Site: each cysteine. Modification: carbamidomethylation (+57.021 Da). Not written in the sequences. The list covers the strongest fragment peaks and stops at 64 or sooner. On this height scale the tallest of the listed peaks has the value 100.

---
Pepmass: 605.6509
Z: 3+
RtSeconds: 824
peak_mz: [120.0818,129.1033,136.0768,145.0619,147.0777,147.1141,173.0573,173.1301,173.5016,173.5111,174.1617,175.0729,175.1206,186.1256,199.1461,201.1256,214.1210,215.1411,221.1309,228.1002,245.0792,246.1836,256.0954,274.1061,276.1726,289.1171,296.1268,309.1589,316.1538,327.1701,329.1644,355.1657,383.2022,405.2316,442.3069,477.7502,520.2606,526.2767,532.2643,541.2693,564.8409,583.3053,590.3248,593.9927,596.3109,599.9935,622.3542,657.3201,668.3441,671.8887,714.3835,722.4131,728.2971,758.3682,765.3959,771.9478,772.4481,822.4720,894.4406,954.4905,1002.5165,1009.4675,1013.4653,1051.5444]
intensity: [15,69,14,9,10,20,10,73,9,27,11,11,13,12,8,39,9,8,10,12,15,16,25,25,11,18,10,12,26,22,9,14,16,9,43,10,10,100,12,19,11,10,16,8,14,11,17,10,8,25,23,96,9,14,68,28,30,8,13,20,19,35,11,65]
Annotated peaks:
  175.1206 y(1) +R
  405.2316 y(3) +MV
  520.2606 y(4) +D
  657.3201 y(5) +H
  329.1644 y(5)++
  758.3682 y(6) +T
  954.4905 y(8) +PV
  477.7502 y(8)++
  1051.5444 y(9) +P
  526.2767 y(9)++
  590.3248 y(10)++ +K
  714.3835 y(12)++ +TF
  175.0729 b(2) +SS
  289.1171 b(3) +N
  147.0777 a(2)
  120.0818 Imm-F
Call: SSNVTFKPPVTHDMVR
P(correct): 0.99
Modifications: none
Formula: C79H127N23O24S
Monoisotopic mass: 1813.9145 Da
Error: +9.0 ppm
Backbone bonds with an ion: 11 of 15
Taxon: Saccharomyces cerevisiae
Precursor neutral mass: 1813.931 Da
Residues whose order the peaks leave open: T5-F6, P9-V10, M14-V15

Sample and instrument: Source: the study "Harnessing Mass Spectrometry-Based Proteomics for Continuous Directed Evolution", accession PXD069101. Taxon: Saccharomyces cerevisiae. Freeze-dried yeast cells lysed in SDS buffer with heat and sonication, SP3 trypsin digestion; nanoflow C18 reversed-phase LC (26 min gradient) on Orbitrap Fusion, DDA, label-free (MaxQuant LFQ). Proteolysis was carried out with trypsin. Spectra were acquired by HCD fragmentation.